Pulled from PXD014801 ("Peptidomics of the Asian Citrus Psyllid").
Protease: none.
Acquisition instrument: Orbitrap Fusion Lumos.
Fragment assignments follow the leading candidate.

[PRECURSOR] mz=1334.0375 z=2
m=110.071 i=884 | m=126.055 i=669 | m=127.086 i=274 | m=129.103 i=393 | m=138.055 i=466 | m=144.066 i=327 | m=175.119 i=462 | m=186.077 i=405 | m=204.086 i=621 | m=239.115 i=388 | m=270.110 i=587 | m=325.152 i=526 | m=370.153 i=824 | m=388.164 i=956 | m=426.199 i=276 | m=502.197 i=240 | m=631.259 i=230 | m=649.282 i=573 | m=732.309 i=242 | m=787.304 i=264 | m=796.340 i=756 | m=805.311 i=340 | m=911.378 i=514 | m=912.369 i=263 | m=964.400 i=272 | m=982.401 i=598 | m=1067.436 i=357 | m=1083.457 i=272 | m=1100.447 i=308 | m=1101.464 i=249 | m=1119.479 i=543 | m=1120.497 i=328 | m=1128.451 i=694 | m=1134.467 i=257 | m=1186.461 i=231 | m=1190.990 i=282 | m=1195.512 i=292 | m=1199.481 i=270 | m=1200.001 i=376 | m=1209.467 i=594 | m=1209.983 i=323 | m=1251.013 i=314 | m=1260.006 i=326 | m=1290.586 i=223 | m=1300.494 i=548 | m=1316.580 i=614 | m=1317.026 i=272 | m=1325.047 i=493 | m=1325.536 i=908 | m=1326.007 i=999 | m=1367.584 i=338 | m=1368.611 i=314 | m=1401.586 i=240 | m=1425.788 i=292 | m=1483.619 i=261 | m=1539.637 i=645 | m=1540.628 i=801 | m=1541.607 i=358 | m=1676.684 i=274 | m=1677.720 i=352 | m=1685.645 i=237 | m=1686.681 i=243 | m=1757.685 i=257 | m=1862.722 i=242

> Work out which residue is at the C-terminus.
Methionine, symbol M.

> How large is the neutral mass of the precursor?
The expression (m/z − 1.00728) × 2 evaluates to 2666.060 Da.

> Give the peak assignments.
388.164 y3 +HTM; 649.282 y6 +GGF; 796.340 y7 +F; 911.378 y8 +D; 982.401 y9 +A; 1119.479 y10 +H; 1367.584 y12 +TF; 1539.637 y14 +GD; 1676.684 y15 +H; 1083.457 y19++; 1199.481 y21++ +MT; 270.110 b3 +GPD; 502.197 b5 +MT; 805.311 b8 +STD; 1128.451 b10 +WH; 1300.494 b12 +GD; 1685.645 b15 +TFH; 370.153 y3-H2O; 631.259 y6-H2O; 964.400 y9-H2O; 1101.464 y10-H2O; 787.304 b8-H2O; 1200.001 b22-H2O++; 127.086 a2; 1100.447 a10; 1325.047 p-H2O++; 1325.536 p-NH3++; 239.115 int HT; 110.071 imm. H; 1540.628 y14 13C

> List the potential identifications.
GPDMTSTDWHGDTFHADFGGFHTM [very high]